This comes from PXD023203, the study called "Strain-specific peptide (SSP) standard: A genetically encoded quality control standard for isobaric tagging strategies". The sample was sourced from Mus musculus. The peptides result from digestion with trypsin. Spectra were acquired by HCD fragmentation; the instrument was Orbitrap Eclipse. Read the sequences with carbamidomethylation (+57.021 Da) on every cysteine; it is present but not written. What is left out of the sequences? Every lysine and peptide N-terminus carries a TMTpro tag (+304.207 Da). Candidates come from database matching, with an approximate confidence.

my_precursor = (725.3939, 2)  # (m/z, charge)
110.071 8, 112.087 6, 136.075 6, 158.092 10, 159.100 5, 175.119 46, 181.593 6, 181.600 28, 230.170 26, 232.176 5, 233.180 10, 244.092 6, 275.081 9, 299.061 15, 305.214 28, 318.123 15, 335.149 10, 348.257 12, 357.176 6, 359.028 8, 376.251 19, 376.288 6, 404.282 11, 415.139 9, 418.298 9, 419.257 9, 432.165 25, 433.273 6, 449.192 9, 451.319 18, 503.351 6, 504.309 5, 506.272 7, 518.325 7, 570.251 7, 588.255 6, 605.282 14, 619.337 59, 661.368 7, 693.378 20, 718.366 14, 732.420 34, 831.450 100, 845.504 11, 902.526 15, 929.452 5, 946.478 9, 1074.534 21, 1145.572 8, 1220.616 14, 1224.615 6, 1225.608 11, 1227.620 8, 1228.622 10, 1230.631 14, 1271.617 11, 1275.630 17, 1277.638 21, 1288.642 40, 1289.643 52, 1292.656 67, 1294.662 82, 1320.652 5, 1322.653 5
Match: AGADIIGVNCR - 0.99
Modified residues: only the fixed ones; Molecular formula: C54[13C]7H105N17[15N]2O19S; Calculated mass: 1448.7730 Da; Error: +0.1 ppm; Bonds covered: 10 of 10; From protein: S-methylmethionine--homocysteine S-methyltransferase BHMT2 (Bhmt2, Q91WS4); Observed mass: 1448.773 Da; Residues whose order the peaks leave open: none
Assignments:
112.087	immonium R-NH3
158.092	y1-NH3
175.119	y1
244.092	GAD internal
275.081	NC internal
305.214	whole tag
318.123	y2-NH3
335.149	y2
348.257	a1
357.176	GADI internal
376.251	b1
432.165	y3-NH3
433.273	b2
449.192	y3
504.309	b3
588.255	y5-NH3
605.282	y5
619.337	b4
718.366	y6
732.420	b5
831.450	y7
845.504	b6
902.526	b7
929.452	y8-NH3
946.478	y8
1074.534	y10